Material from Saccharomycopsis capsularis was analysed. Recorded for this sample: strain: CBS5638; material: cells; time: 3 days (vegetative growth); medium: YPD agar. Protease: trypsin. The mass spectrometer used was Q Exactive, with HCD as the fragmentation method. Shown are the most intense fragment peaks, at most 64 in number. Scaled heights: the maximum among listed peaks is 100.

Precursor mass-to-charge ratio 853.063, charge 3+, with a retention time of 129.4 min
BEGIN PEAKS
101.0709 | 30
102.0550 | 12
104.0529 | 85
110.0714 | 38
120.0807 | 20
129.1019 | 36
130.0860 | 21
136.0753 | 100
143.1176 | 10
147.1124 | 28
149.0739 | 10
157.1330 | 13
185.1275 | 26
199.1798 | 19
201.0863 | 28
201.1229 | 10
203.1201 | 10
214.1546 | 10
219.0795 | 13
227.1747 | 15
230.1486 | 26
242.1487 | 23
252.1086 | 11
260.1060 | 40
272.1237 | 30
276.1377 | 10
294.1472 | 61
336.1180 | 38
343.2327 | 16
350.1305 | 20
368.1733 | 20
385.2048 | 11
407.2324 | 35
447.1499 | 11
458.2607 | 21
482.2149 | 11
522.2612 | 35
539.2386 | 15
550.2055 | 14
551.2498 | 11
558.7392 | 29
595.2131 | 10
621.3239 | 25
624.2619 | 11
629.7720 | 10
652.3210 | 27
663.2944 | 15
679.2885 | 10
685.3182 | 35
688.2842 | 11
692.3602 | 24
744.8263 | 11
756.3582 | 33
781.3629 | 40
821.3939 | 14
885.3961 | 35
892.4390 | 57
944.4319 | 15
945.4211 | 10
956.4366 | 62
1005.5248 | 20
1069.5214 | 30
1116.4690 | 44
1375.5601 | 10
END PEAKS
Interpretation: MVHNGIEYGDMQLIAEAYDIM[+15.9949]K (99%)
Formula: C111H173N27O36S3; Matched intensity: 90%; Cleavages seen: 18 of 21; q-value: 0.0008; Source protein: 6-phosphogluconate dehydrogenase, decarboxylating (DASC09_037920, A0AAV5QPG0); Neutral mass: 2556.167 Da
Assignments: 147.1124 is y1, 294.1472 is y2, 407.2324 is y3, 522.2612 is y4, 685.3182 is y5, 756.3582 is y6, 885.3961 is y7, 956.4366 is y8, 1069.5214 is y9, 368.1733 is b3, 482.2149 is b4, 539.2386 is b5, 652.3210 is b6, 781.3629 is b7, 944.4319 is b8, 1116.4690 is b10, 558.7392 is b10++, 624.2619 is b11++, 1375.5601 is b12, 688.2842 is b12++, 744.8263 is b13++, 129.1019 is y1-H2O, 130.0860 is y1-NH3, 230.1486 is y2-CH4SO, 276.1377 is y2-H2O, 343.2327 is y3-CH4SO, 458.2607 is y4-CH4SO, 621.3239 is y5-CH4SO, 692.3602 is y6-CH4SO, 892.4390 is y8-CH4SO, 1005.5248 is y9-CH4SO, 679.2885 is b12-H2O++, 203.1201 is a2, 157.1330 is IA-CO internal, 185.1275 is IA internal, 199.1798 is LI-CO internal, 201.0863 is AE internal, 214.1546 is QL-CO internal, 227.1747 is LI internal, 242.1487 is QL internal, 252.1086 is HN internal, 260.1060 is MQ internal, 272.1237 is AEA internal, 336.1180 is YGD internal, 350.1305 is EYG internal, 385.2048 is IAEA internal, 101.0709 is immonium Q, 102.0550 is immonium E, 104.0529 is immonium M, 110.0714 is immonium H, 136.0753 is immonium Y